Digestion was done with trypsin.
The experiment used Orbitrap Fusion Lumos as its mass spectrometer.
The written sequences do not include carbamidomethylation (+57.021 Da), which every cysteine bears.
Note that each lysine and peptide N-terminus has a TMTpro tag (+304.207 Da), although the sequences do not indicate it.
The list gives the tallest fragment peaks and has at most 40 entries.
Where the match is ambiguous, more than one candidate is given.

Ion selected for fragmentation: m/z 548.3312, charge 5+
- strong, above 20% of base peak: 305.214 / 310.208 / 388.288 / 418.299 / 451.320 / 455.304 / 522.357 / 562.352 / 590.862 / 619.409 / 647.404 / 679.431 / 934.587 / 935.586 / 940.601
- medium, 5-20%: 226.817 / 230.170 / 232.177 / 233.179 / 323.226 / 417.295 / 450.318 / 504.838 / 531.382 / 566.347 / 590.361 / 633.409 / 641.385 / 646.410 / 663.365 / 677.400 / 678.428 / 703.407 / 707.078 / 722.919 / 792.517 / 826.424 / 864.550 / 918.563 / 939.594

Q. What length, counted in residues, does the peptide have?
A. Length: 14 residues.

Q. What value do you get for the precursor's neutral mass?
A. 2736.620 Da, from (m/z − 1.00728) × 5.

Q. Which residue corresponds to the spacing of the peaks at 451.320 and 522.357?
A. The observed gap, 71.037, agrees with the residue mass of alanine (A), 71.037.

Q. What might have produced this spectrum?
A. ATKVDGIYDKDPAK, probability 99%

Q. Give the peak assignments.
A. y1 (451.320) | y2 (522.357) | y3 (619.409) | y3 2+ (310.208) | y6 2+ (641.385) | y7 2+ (722.919) | b3 2+ (455.304) | b4 2+ (504.838) | b5 2+ (562.352) | b6 2+ (590.862) | b7 2+ (647.404) | b11 3+ (707.078) | internal DKD (663.365) | internal YDKD (826.424) | intact tag (305.214)

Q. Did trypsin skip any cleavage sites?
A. 2 skipped, after K3 and K10.

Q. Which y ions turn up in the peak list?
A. y1, y2, y3, y6 and y7.

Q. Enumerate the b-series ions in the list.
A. b3, b4, b5, b6, b7 and b11.